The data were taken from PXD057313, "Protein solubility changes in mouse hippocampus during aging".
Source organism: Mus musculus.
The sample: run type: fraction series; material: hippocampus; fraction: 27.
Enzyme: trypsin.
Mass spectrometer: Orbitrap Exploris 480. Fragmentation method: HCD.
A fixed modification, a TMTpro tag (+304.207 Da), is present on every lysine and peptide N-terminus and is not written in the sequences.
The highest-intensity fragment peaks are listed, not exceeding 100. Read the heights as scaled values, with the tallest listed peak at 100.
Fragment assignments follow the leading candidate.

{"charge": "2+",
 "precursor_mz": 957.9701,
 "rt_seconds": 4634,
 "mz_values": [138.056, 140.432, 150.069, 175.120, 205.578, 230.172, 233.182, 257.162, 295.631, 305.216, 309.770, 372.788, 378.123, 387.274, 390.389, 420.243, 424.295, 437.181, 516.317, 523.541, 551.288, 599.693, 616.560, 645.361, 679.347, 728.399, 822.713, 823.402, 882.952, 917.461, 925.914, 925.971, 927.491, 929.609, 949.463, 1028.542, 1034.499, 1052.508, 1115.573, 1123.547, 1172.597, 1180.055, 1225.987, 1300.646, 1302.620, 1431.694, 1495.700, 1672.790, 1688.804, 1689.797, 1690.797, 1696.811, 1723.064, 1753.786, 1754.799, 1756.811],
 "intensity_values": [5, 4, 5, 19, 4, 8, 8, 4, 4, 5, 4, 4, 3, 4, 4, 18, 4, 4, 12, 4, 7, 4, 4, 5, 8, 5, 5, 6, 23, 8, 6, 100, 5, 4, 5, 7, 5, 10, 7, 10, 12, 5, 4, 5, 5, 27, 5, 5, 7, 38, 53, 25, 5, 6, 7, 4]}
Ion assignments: 175.12 y1 | 257.16 y2-NH3 | 305.22 intact tag | 387.27 y3 | 420.24 b1 | 516.32 y4 | 551.29 b2 | 645.36 y5 | 679.35 b3 | 728.40 y6-CH4SO | 823.40 b5 | 925.97 precursor-CH4SO(2+) | 927.49 y8-CH4SO | 949.46 precursor-NH3(2+) | 1028.54 y9-CH4SO | 1034.50 b7-H2O | 1052.51 b7 | 1115.57 y10-CH4SO | 1123.55 b8 | 1172.60 y11-CH4SO | 1431.69 y13-CH4SO | 1495.70 y13
Peptide call: DMQGSTQAM[Oxidation]EEIVR (confidence 99%)
Modifications: oxidation on M9
Monoisotopic mass: 1913.9148 Da
Precursor mass error: +5.7 ppm
Matched intensity: 50%
Protein: Dystonin (Dst, Q91ZU6)
Residues: 3618-3631
Precursor neutral mass: 1913.926 Da